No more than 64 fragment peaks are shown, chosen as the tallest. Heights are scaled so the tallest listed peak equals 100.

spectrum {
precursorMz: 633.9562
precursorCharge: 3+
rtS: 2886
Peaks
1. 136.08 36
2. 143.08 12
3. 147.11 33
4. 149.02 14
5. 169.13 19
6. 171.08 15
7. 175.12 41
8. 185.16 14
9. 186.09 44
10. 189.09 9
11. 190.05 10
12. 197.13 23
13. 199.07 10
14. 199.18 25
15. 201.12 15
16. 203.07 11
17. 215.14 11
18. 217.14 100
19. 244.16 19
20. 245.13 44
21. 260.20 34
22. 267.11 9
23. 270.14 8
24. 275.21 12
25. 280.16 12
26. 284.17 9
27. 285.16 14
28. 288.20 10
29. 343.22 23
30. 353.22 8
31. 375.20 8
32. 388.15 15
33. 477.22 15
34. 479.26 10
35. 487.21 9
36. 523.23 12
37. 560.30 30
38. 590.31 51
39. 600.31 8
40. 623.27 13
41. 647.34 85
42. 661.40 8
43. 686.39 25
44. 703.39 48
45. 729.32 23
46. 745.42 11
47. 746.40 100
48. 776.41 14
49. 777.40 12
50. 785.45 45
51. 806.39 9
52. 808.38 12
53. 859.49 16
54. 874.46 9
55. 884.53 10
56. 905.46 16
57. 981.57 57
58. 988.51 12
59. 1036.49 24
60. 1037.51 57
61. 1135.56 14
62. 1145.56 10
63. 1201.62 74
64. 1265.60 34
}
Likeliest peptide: ESSDSSTAVMEDSADIKK (90%)
Theoretical neutral mass: 1898.8415 Da; Precursor error: +2.8 ppm; Intensity explained: 9%; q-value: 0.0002; Precursor neutral mass: 1898.847 Da
Peak identities:
147.11  y1+
1036.49  y9+
905.46  y8+
776.41  y7+
1135.56  y10+
275.21  y2+
199.07  b2-H2O+
189.09  a2+

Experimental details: The sample was prepared from Schistosoma mansoni. Protease: trypsin.